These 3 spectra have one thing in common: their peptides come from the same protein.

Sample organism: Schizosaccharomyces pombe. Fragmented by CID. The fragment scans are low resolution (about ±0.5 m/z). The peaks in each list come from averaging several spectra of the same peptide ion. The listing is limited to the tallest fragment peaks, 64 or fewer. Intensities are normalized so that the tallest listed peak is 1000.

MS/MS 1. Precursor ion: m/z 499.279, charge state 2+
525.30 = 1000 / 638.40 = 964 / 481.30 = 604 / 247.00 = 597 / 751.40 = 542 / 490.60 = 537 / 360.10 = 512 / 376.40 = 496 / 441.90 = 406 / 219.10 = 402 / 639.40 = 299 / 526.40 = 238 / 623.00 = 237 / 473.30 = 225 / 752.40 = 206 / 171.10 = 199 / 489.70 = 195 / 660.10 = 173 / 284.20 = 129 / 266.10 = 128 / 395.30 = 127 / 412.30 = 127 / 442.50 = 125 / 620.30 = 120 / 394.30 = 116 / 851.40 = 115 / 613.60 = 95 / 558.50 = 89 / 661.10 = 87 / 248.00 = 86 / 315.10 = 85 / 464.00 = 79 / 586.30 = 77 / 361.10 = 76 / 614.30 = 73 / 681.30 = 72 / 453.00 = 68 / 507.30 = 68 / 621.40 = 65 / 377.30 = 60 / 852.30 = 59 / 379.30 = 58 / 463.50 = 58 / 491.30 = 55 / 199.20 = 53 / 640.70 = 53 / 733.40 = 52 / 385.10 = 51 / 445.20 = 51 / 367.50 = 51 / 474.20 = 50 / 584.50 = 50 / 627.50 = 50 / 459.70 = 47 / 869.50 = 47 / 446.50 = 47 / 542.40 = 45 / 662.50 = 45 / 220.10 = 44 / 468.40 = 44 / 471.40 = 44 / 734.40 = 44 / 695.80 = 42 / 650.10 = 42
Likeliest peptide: DMLILQHK - 99%
Identified fragments: y2 (284.20), y3 (412.30), y4 (525.30), y5 (638.40), y6 (751.40), y6^2 (376.40), y7^2 (441.90), b2 (247.00), b3 (360.10), b4 (473.30), b5 (586.30), b7 (851.40), y2-H2O (266.10), y3-H2O (394.30), y3-NH3 (395.30), y4-H2O (507.30), a2 (219.10), a4 (445.20), parent-H2O^2 (490.60), b3 M+1 (361.10), b4 M+1 (474.20), y4 M+1 (526.40), y5 M+1 (639.40), y6 M+1 (752.40), b7 M+1 (852.30)

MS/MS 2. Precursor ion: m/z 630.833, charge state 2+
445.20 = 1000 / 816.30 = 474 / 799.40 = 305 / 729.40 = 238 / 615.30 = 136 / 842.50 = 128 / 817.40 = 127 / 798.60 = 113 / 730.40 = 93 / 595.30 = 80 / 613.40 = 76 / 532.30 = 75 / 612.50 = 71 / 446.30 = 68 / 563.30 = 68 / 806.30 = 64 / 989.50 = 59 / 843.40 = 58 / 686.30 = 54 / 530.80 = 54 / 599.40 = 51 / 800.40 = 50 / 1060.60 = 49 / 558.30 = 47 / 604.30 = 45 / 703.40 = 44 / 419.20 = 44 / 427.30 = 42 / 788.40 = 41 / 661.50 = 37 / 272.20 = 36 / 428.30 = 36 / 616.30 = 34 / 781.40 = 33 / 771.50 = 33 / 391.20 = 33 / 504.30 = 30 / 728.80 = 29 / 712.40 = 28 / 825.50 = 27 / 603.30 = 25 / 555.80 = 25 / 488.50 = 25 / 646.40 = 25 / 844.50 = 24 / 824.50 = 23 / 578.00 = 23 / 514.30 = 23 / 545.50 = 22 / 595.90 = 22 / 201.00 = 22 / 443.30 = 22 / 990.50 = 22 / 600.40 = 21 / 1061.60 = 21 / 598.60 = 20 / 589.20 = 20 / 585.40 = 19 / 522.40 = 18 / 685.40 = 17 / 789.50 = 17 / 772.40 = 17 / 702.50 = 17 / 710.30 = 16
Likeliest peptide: AEAFINGIPNSK - 99%
Identified fragments: y4 (445.20), y5 (558.30), y6 (615.30), y7 (729.40), y8 (842.50), y9 (989.50), y10 (1060.60), y10^2 (530.80), y11^2 (595.30), b2 (201.00), b3 (272.20), b4 (419.20), b5 (532.30), b6 (646.40), b7 (703.40), b8 (816.30), y4-H2O (427.30), y7-NH3 (712.40), y8-H2O (824.50), y8-NH3 (825.50), b5-H2O (514.30), b7-H2O (685.40), b7-NH3 (686.30), b8-NH3 (799.40), a4 (391.20), a5 (504.30), a8 (788.40), y4 M+1 (446.30), y6 M+1 (616.30), y7 M+1 (730.40), b8-NH3 M+1 (800.40), b8 M+1 (817.40), y8 M+1 (843.40), y9 M+1 (990.50), y10 M+1 (1061.60)

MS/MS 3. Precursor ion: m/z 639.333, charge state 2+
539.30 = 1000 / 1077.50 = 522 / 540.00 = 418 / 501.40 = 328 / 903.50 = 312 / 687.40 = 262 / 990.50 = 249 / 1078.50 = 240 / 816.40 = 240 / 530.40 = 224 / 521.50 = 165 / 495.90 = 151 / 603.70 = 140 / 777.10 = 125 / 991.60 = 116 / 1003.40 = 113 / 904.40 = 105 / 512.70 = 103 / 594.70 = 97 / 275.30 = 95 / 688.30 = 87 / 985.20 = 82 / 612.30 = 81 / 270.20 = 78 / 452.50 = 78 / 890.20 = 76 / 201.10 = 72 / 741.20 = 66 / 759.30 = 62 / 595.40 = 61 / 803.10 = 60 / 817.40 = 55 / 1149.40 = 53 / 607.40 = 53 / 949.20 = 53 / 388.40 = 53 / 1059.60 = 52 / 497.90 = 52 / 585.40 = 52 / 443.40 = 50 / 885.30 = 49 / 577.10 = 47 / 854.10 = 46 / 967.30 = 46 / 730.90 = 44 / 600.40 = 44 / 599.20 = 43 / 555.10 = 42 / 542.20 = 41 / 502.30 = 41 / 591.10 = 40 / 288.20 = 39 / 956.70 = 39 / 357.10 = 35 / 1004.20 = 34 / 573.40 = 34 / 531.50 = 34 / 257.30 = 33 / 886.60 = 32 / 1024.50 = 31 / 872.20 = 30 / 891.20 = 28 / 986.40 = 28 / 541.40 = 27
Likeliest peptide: AESSSEADLIKK - 99%
Identified fragments: y2 (275.30), y4 (501.40), y6 (687.40), y7 (816.40), y8 (903.50), y9 (990.50), y9^2 (495.90), y10 (1077.50), y10^2 (539.30), y11^2 (603.70), b2 (201.10), b3 (288.20), b6 (591.10), b8 (777.10), b9 (890.20), b10 (1003.40), y10-H2O (1059.60), y10-H2O^2 (530.40), b3-H2O (270.20), b4-H2O (357.10), b8-H2O (759.30), y4 M+1 (502.30), y6 M+1 (688.30), y7 M+1 (817.40), b9 M+1 (891.20), y8 M+1 (904.40), y9 M+1 (991.60), y10 M+1 (1078.50)

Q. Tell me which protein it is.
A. Saccharopine dehydrogenase [NADP(+), L-glutamate-forming] (lys9, O59711).

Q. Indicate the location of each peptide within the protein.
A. AEAFINGIPNSK (38-49), AESSSEADLIKK (290-301), DMLILQHK (358-365).

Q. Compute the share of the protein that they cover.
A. The peptides include 32 of the 450 residues of the protein (7%).